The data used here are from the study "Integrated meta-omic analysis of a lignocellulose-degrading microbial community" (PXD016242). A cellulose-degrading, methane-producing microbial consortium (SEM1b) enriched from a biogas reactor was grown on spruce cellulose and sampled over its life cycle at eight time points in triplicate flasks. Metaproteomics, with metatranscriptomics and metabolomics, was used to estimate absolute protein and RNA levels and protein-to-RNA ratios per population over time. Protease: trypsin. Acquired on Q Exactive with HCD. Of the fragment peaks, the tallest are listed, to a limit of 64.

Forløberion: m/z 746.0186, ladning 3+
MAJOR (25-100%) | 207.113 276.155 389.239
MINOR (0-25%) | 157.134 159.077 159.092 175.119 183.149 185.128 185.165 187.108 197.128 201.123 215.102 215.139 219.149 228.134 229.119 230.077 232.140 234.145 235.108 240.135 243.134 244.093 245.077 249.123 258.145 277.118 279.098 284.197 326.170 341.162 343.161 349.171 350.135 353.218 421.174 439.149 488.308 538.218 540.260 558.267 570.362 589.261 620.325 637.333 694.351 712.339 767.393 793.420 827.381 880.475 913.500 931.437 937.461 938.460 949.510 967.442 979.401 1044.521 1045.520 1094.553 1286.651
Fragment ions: y2 (276.155); y3 (389.239); y4 (488.308); y7 (827.381); b2 (235.108); b3 (350.135); b4 (421.174); b9 (979.401); y2-18 (258.145); b6-18 (589.261); a2 (207.113); internal-VQD (343.161); internal-VTSC(triox) (439.149)
Shortlist:
1. AYDASVQDELAFVTSC(triox)VLEK [0.40]
Observed mass: 2235.034 Da